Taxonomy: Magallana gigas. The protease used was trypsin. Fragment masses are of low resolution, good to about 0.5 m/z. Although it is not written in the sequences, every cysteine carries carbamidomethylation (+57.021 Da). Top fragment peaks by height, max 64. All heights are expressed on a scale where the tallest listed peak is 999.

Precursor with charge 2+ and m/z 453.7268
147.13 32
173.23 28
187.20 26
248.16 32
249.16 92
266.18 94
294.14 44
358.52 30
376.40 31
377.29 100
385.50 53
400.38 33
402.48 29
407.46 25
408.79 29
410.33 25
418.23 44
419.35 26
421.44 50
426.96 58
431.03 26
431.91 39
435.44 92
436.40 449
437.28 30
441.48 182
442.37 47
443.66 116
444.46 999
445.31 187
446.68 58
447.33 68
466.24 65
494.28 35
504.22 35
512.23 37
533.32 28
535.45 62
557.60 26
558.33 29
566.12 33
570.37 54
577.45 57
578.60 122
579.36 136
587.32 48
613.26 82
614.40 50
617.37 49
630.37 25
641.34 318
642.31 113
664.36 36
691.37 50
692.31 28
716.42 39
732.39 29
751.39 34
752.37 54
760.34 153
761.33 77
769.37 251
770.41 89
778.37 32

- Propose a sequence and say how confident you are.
  HQAEFFK, 0.99

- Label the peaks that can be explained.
  147.13,y1+
248.16,b2-H2O+
249.16,b2-NH3+
266.18,b2+
294.14,y2+
444.46,parent-H2O++
466.24,b4+
570.37,y4+
613.26,b5+
641.34,y5+
642.31,y5+ isotope
732.39,a6+
751.39,y6-H2O+
752.37,y6-NH3+
760.34,b6+
761.33,b6+ isotope
769.37,y6+
770.41,y6+ isotope

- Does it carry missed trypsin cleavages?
  Zero.